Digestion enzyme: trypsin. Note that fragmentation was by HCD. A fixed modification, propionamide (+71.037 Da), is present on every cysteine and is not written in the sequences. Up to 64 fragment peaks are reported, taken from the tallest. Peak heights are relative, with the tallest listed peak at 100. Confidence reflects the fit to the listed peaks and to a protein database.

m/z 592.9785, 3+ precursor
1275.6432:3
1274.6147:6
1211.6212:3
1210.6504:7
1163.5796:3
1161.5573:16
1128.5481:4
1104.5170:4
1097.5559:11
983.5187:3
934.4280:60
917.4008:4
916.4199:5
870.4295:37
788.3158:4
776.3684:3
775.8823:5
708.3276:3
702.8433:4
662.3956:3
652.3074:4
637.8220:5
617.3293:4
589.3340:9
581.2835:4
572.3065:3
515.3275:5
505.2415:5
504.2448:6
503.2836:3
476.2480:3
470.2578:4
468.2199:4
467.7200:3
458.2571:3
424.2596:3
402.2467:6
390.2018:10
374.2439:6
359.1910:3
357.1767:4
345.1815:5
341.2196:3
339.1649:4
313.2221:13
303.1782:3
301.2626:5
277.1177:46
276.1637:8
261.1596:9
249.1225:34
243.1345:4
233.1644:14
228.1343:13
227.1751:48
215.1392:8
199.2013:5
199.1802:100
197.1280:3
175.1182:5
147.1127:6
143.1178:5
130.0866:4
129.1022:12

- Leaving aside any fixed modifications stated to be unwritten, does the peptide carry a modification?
  Yes, modified as follows: oxidation on M13.

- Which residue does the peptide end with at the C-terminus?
  Lysine (K).

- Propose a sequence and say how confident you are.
    LLFELGGIPEREM(ox)EK, probability 0.99

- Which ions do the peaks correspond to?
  [(129.1022, "y(1)-H2O"), (130.0866, "y(1)-NH3"), (147.1127, "y(1)"), (199.1802, "a(2)"), (215.1392, "internal EL-CO"), (227.1751, "b(2)"), (228.1343, "internal LGG"), (233.1644, "internal LF-CO"), (243.1345, "internal EL"), (249.1225, "internal FE-CO"), (261.1596, "internal LF"), (277.1177, "internal FE"), (341.2196, "internal LGGI"), (357.1767, "internal ELGG"), (359.1910, "y(3)-CH4SO"), (374.2439, "b(3)"), (390.2018, "internal LFE"), (467.7200, "y(7) 2+"), (503.2836, "b(4)"), (581.2835, "y(10) 2+"), (637.8220, "y(11) 2+"), (708.3276, "y(5)"), (775.8823, "y(13) 2+"), (870.4295, "y(7)-CH4SO"), (916.4199, "y(7)-H2O"), (917.4008, "y(7)-NH3"), (934.4280, "y(7)"), (983.5187, "y(8)-CH4SO"), (1097.5559, "y(10)-CH4SO"), (1104.5170, "y(9)"), (1161.5573, "y(10)")]

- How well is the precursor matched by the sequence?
  The calculated m/z comes out at 592.9782, for an error of +0.5 ppm.

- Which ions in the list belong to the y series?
  y1, y5, y7, y9, y10, y11 and y13.